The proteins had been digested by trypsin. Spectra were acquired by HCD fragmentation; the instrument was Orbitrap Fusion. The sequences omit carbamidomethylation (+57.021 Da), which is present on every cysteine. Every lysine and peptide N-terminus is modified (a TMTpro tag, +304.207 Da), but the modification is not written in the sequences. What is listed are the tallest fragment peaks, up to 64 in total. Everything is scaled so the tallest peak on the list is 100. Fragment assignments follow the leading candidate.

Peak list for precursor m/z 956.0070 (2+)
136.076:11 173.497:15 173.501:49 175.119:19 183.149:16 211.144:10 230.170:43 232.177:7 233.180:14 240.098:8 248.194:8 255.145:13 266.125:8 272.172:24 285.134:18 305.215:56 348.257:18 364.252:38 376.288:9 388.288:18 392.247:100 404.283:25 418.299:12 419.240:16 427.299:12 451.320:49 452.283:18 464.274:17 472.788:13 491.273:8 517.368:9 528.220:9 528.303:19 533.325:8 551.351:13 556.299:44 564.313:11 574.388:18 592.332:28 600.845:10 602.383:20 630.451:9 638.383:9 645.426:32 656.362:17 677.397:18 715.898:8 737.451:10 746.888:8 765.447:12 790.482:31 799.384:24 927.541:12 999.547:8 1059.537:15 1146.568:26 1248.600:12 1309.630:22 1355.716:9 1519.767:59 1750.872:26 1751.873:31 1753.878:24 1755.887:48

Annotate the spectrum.
y1+ +R	175.119
y2+ +P	272.172
y3+ +F	419.240
y4+ +H	556.299
y7+ +GGE	799.384
y9+ +FI	1059.537
y10+ +S	1146.568
y11+ +Y	1309.630
y13+ +PI	1519.767
b1+ +S	392.247
b3+ +PI	602.383
b4+ +Y	765.447
b6+ +SF	999.547
b10+	1355.716
b11++ +H	746.888
y2-NH3+	255.145
a1+	364.252
a3+	574.388
a4+	737.451
imm Y	136.076
whole tag	305.215

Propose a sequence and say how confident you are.
SPIYSFIGGEHFPR
Probability correct: 0.99
Other possibilities: none

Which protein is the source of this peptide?
Tyrosine-protein phosphatase non-receptor type substrate 1 (Sirpa, P97710), residues 77 to 90 (not unique: other genes encoding it, 1).

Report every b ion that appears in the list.
b1, b3, b4, b6, b10 and b11.